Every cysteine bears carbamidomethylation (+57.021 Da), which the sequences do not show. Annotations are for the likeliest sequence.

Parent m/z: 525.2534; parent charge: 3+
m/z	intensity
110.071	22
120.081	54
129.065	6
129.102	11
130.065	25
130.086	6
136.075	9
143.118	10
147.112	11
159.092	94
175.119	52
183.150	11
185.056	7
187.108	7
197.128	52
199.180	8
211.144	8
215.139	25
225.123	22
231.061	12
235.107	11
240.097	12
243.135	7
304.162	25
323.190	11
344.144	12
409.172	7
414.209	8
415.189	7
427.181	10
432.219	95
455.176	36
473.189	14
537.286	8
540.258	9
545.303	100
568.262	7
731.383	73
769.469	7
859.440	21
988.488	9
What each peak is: y1 +R 175.119, y2 +E 304.162, y3 +Q 432.219, y4 +I 545.303, y5 +W 731.383, y6 +Q 859.440, y7 +E 988.488, b2 +EL 243.135, b4 +DD 473.189, y3-H2O 414.209, y3-NH3 415.189, b2-H2O 225.123, b4-H2O 455.176, b5-H2O 568.262, a2 215.139, DD internal 231.061, LDD internal 344.144, imm. W 159.092
Candidate sequences:
* ELDDLEQWIQER (0.99)
Modifications: none; Theoretical neutral mass: 1572.7420 Da; Backbone bonds with an ion: 9 of 11; Protein match: Spectrin beta chain (Sptbn2, Q68FG2); Position in protein: 1702-1713; Species: Mus musculus; Order not fixed by the main ion series: E1-L2

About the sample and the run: The biological material was derived from Mus musculus. Sample conditions: material: whole brain lysate immunoprecipitate; treatment: anti-Gαo IP, GDP; dose: 100 µM nucleotide; extract: gel plug in-gel tryptic digest. The peptides result from digestion with trypsin. For these measurements the instrument was Q Exactive Plus.